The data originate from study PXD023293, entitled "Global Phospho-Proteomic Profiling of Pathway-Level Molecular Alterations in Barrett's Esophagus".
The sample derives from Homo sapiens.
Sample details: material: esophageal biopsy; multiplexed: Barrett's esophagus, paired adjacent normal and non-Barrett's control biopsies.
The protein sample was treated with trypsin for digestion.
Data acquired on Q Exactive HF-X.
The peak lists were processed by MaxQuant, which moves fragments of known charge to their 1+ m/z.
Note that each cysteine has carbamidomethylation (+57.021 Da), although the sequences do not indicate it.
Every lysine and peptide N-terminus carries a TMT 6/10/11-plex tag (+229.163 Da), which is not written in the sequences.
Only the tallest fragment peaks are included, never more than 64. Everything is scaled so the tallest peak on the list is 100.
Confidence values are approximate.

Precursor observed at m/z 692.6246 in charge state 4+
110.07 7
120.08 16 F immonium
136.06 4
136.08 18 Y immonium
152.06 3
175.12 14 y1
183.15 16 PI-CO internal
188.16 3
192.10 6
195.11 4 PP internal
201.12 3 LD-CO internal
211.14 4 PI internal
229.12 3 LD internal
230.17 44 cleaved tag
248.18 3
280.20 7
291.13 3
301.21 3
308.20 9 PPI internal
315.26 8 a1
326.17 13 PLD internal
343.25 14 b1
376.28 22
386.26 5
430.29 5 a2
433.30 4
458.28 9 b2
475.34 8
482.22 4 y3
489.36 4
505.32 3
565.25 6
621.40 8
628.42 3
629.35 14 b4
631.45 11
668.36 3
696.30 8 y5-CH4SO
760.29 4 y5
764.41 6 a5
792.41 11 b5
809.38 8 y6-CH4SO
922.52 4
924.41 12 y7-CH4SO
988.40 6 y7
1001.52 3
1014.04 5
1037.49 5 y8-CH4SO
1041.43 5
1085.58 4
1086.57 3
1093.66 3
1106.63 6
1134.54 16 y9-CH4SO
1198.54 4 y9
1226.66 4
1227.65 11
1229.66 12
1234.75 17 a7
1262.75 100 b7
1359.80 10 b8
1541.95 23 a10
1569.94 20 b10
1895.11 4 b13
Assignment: LDGNYLKPPIPLDLM[Oxidation]MCFR
How sure: 50%
Not ruled out: LDGNYLKPPIPLDLMM[Oxidation]CFR, 50%
The doubt is over which residue is modified.
Protein match: Prolargin (PRELP, P51888)
Position in protein: 357-375
Neutral mass: 2766.469 Da